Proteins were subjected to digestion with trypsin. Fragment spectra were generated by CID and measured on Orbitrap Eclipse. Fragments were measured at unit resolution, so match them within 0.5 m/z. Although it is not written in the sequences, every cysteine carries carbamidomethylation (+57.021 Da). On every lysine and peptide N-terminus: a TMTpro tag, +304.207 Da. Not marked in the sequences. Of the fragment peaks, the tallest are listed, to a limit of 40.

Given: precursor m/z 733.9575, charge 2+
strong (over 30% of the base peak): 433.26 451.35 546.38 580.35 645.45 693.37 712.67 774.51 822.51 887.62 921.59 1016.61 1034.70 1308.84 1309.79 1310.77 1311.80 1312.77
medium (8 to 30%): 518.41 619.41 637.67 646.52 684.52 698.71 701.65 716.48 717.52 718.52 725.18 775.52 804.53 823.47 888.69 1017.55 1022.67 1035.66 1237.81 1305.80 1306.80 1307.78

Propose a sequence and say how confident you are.
QLVEIEK [strong, 95%]

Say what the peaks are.
b1 433.26, y1 451.35, a2 518.41, b2 546.38, y2 580.35, b3 645.45, b3 iso1 646.52, y3 693.37, p-H2O++ 725.18, b4 774.51, b4 iso1 775.52, y4-H2O 804.53, y4 822.51, y4 iso1 823.47, b5 887.62, b5 iso1 888.69, y5 921.59, b6 1016.61, b6 iso1 1017.55, y6 1034.70, y6 iso1 1035.66